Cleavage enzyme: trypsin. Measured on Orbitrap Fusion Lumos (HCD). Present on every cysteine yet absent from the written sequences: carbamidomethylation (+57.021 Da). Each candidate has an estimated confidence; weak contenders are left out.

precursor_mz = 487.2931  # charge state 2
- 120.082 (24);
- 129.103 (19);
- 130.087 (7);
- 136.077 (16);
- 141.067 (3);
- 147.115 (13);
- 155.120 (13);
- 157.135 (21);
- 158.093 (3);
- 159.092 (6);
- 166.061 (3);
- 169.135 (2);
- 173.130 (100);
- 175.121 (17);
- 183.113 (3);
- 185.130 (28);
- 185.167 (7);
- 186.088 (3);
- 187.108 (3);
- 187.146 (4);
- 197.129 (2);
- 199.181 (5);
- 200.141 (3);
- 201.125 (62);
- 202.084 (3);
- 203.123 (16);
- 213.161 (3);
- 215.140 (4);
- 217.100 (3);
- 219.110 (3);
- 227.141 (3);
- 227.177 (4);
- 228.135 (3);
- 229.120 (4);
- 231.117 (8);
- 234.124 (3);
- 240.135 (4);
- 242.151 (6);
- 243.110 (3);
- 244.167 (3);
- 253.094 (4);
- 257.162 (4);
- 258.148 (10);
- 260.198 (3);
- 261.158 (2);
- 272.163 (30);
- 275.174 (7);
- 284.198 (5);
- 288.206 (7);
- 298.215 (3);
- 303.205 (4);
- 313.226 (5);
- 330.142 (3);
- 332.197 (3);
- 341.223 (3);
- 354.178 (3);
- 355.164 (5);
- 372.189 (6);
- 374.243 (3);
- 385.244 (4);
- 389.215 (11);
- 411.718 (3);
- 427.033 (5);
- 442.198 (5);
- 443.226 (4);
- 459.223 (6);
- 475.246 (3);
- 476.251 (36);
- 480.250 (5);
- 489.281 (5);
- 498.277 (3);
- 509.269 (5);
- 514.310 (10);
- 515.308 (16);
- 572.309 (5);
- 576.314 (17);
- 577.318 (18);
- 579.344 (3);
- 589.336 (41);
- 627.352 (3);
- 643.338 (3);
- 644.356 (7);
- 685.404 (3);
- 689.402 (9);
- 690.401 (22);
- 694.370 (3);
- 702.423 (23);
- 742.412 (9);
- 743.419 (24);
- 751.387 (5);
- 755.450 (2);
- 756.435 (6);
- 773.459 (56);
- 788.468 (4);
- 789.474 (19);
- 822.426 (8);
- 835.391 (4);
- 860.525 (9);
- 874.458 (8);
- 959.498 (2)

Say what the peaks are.
y1 = 147.115 | y2 = 275.174 | y3 = 389.215 | y4 = 476.251 | y5 = 589.336 | y6 = 702.423 | y7 = 773.459 | b2 = 201.125 | b3 = 272.163 | b4 = 385.244 | y1-H2O = 129.103 | y1-NH3 = 130.087 | y2-H2O = 257.162 | y2-NH3 = 258.148 | y3-NH3 = 372.189 | y4-NH3 = 459.223 | y5-NH3 = 572.309 | y7-H2O = 755.450 | y7-NH3 = 756.435 | b2-H2O = 183.113 | a2 = 173.130 | a3 = 244.167 | internal LA-CO = 157.135 | internal LA = 185.130 | internal LL-CO = 199.181 | internal SN = 202.084 | internal LL = 227.177 | internal NQ = 243.110 | internal LAL = 298.215 | internal SNQ = 330.142 | internal LSNQ = 443.226

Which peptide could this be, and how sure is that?
SLALLSNQK
Chance of being right: 0.99

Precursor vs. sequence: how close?
The error is +11.5 ppm, given a calculated m/z of 487.2875.

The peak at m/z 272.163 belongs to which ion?
That peak, m/z 272.163, is b3: the first 3 residues (SLA), charge 1+.

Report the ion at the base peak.
The identity of the m/z 173.130 peak is a2: the first 2 residues (SL), charge 1+, minus CO.